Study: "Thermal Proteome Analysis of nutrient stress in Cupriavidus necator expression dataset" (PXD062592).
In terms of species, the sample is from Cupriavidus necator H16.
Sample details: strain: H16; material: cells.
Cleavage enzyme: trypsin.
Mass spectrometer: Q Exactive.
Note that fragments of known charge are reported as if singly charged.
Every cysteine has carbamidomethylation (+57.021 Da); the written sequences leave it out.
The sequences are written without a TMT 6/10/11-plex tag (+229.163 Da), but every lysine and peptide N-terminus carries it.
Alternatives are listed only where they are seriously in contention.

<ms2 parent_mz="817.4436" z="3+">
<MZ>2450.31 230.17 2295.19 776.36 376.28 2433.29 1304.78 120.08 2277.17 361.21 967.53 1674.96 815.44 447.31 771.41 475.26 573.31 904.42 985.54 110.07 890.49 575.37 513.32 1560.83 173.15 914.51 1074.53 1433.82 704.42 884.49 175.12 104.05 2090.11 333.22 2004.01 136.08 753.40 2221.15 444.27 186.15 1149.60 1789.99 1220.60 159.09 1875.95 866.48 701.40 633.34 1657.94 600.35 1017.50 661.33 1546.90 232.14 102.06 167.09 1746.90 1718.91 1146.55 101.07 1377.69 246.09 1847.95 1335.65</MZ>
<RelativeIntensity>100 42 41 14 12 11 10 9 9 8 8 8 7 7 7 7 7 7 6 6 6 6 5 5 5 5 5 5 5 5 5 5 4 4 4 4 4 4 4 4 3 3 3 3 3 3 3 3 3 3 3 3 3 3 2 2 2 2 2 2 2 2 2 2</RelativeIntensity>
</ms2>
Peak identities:
* 101.07 = imm Q
* 102.06 = imm E
* 104.05 = imm M
* 159.09 = imm W
* 230.17 = cleaved tag
* 333.22 = a1
* 361.21 = b1
* 376.28 = y1
* 447.31 = y2
* 475.26 = b2
* 575.37 = y3
* 633.34 = a3
* 661.33 = b3
* 704.42 = y4
* 776.36 = b4
* 890.49 = y5
* 904.42 = b5
* 1017.50 = b6
* 1146.55 = b7
* 1304.78 = y7
* 1433.82 = y8
* 1546.90 = y9
* 1560.83 = b9
* 1657.94 = y10-NH3
* 1674.96 = y10
* 1718.91 = a10
* 1746.90 = b10
* 1789.99 = y11
* 1847.95 = a11
* 1875.95 = b11
* 2004.01 = b12
* 2090.11 = y13
* 2450.31 = prec
First choice: MNWDQIEGKWEQAK (high)
PTMs: only the fixed ones
Chemical formula: C102[13C]12H175N24[15N]3O30S
Theoretical neutral mass: 2449.3033 Da
Intensity explained: 61%
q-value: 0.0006
From protein: CsbD family protein (H16_B0585, Q0K3P2)
Neutral mass: 2449.309 Da
Residues whose order the peaks leave open: G8-K9